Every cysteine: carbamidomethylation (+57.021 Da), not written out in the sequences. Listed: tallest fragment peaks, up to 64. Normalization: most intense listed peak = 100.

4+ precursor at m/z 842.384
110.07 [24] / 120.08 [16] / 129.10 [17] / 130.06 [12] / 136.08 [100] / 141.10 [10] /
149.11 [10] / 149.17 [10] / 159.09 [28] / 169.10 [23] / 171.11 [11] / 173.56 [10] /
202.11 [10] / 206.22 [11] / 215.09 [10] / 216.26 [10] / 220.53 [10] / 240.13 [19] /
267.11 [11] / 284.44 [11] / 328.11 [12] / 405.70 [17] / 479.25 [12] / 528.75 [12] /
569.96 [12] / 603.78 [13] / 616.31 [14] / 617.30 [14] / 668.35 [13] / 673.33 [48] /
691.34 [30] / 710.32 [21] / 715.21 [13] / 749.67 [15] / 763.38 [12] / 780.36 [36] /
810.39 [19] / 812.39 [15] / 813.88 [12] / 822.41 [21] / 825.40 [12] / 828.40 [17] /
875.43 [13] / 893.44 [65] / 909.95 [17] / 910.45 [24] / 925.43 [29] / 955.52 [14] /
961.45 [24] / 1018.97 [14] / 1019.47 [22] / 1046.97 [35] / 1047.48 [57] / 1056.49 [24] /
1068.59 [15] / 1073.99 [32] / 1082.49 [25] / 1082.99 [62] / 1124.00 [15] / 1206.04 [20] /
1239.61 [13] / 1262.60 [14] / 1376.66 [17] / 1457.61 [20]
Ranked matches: none found
Neutral mass: 3365.507 Da

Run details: The specimen is from Prevotella intermedia ATCC 25611 = DSM 20706. Prevotella intermedia was fractionated into membrane, soluble, detergent-extracted inner membrane and outer membrane vesicle samples to characterise its O-glycoproteome. Some membrane and vesicle samples were partially deglycosylated with trifluoromethanesulfonic acid. Proteins were separated by SDS-PAGE into 12 gel segments, digested and analysed by LC-MS/MS. Sample conditions: strain: ATCC 25611. Protease used: trypsin. The experiment used Orbitrap Fusion Lumos as its mass spectrometer.